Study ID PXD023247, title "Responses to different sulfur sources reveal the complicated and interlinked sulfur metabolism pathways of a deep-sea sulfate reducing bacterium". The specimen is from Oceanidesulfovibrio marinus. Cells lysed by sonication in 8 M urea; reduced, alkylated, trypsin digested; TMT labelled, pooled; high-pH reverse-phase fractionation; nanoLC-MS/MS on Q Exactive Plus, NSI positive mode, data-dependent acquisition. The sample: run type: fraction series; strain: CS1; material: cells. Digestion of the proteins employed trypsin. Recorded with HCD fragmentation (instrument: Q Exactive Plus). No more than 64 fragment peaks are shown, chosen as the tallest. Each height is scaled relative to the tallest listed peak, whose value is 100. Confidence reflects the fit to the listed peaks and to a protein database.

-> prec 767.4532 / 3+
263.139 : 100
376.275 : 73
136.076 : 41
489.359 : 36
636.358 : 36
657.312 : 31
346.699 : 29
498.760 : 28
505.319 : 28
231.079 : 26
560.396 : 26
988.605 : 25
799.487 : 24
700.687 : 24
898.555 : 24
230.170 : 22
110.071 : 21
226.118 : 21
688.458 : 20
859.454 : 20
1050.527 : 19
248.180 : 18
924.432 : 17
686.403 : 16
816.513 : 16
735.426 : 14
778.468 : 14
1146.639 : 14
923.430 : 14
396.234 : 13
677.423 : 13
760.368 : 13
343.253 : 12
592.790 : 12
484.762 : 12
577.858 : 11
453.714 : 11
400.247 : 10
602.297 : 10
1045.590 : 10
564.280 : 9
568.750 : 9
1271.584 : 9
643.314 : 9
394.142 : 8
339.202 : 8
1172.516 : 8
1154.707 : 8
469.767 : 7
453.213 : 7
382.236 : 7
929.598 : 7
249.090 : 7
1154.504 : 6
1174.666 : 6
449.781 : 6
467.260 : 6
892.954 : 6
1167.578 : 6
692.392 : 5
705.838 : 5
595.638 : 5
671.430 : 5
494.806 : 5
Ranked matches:
- (tmt)-LSQQLVM(ox)TPQLQQAIK(tmt) [confident]
Modifications: a TMT 6/10/11-plex tag on the N-terminus, oxidation on M7 and a TMT 6/10/11-plex tag on K16
Chemical formula: C96[13C]8H180N24[15N]2O29S
Monoisotopic mass: 2299.3339 Da
Bonds covered: 12 of 15
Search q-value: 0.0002
Protein match: RNA polymerase factor sigma-54 (rpoN, A0A6P1ZBH7)
Species: Oceanidesulfovibrio marinus
Precursor neutral mass: 2299.338 Da
Annotated peaks: 230.170 tag ion | 339.202 internal PQL | 343.253 b1 | 376.275 y1 | 400.247 y5-NH3++ | 467.260 internal PQLQ | 489.359 y2 | 560.396 y3 | 577.858 y8++ | 671.430 y4-NH3 | 686.403 b4 | 688.458 y4 | 799.487 b5 | 816.513 y5 | 898.555 b6 | 929.598 y6 | 1045.590 b7 | 1146.639 b8 | 1154.707 y8
Apparently also in the isolation window: (tmt)-MGVQVDHMGEPLTGMIK(tmt) [z=3] - 677.423 y4 | 778.468 y5 | 859.454 b6 | 988.605 y7 | 1174.666 y9